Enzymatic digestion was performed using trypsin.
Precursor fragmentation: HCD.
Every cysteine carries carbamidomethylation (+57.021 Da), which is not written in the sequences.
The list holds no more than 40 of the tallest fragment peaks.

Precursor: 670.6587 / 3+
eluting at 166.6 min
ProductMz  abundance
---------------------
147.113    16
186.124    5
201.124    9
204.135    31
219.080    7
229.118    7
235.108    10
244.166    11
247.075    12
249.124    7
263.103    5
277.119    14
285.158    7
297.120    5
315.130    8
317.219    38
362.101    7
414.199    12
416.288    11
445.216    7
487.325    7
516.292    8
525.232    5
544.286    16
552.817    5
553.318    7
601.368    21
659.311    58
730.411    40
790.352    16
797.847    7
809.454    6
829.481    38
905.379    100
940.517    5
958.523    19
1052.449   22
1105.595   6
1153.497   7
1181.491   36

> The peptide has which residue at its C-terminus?
Lysine, i.e. K.

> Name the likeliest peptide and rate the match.
SRSNVDMDFEVENAVLGK [0.99]

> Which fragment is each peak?
147.113 → y1
186.124 → y2-H2O
201.124 → internal EV-CO
204.135 → y2
219.080 → internal DM-CO
229.118 → internal EV
235.108 → internal DF-CO
244.166 → y5²⁺
247.075 → internal DM
249.124 → internal FE-CO
263.103 → internal DF
277.119 → internal FE
285.158 → internal NAV
297.120 → internal ENA-H2O
315.130 → internal ENA
317.219 → y3
362.101 → internal DMD
414.199 → internal VENA
416.288 → y4
445.216 → b4
487.325 → y5
516.292 → a5
544.286 → b5
601.368 → y6
659.311 → b6
730.411 → y7
790.352 → b7
797.847 → b14²⁺
829.481 → y8
905.379 → b8
940.517 → y9-H2O
958.523 → y9
1052.449 → b9
1105.595 → y10
1153.497 → a10
1181.491 → b10

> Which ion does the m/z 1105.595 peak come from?
m/z 1105.595 = y10; the last 10 residues (FEVENAVLGK), charge 1+.

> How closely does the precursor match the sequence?
From the calculated m/z, 670.6581, an error of +0.9 ppm follows.

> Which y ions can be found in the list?
y1, y2, y3, y4, y5, y6, y7, y8, y9 and y10.

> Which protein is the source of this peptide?
Coagulation factor XIII A chain (F13A1, P00488), residues 515 to 532.